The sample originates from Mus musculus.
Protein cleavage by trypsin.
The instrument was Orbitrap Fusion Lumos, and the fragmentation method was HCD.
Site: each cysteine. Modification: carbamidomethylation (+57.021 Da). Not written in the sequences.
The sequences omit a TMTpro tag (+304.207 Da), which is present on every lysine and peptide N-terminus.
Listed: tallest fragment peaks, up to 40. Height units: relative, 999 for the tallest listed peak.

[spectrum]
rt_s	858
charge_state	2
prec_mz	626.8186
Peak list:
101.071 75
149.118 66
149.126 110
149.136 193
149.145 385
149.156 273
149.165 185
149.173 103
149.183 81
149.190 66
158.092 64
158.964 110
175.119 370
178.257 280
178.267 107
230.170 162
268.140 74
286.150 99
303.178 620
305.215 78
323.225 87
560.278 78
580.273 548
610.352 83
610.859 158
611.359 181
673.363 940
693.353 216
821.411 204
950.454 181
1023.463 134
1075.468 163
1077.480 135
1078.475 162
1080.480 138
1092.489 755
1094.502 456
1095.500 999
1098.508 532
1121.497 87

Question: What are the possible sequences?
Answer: CDLQEQR
Reliability: confident, 99%

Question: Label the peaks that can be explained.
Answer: 673.363 y5+, 303.178 y2+, 580.273 b2+, 175.119 y1+, 693.353 b3+, 821.411 b4+, 950.454 b5+, 286.150 y2-NH3+, 305.215 cleaved tag, 560.278 y4+, 101.071 immonium Q, 158.092 y1-NH3+

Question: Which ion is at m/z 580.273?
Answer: The peak at m/z 580.273 is b2+: the first 2 residues (CD), charge 1+.